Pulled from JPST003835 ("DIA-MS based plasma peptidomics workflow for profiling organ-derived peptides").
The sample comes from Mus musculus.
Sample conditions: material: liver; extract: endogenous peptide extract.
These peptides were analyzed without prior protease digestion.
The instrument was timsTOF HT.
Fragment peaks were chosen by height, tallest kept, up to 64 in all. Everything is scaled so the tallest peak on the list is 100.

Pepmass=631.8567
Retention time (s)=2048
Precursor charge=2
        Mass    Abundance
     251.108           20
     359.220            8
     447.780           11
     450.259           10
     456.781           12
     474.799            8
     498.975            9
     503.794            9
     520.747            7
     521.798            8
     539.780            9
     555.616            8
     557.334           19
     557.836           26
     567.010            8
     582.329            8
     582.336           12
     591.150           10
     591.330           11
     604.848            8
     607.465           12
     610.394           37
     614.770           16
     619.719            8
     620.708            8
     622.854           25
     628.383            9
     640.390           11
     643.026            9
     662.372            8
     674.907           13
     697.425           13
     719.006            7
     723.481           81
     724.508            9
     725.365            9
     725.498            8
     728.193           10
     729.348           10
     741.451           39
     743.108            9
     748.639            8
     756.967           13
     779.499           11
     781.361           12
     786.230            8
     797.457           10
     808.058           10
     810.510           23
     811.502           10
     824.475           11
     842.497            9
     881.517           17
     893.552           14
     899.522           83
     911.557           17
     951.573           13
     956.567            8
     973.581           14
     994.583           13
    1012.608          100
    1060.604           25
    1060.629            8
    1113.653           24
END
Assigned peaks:
- b10, 1012.608
- b9, 899.522
- b7, 741.451
- PKLITG internal, 610.394
- precursor-H2O²⁺, 622.854
- y10, 1060.604
- b11, 1113.653
- y2, 251.108
- b11²⁺, 557.334
- b9-H2O, 881.517
- y9, 973.581
- b10-H2O, 994.583
- b8-H2O, 824.475
- b9²⁺, 450.259
- b8, 842.497
- y9-NH3, 956.567
- y10-H2O²⁺, 521.798
Top hit: TTSPKLITGLTM
Reliability: high
Mods: none
Monoisotopic mass: 1261.6952 Da
Mass error: +2.9 ppm
Share of listed intensity explained: 45%
Cleavages seen: 7 of 11
Source protein: NADH-ubiquinone oxidoreductase chain 4 (Mtnd4, P03911)
Position in protein: 448-459
Protein's organism: Mus musculus
Observed mass: 1261.699 Da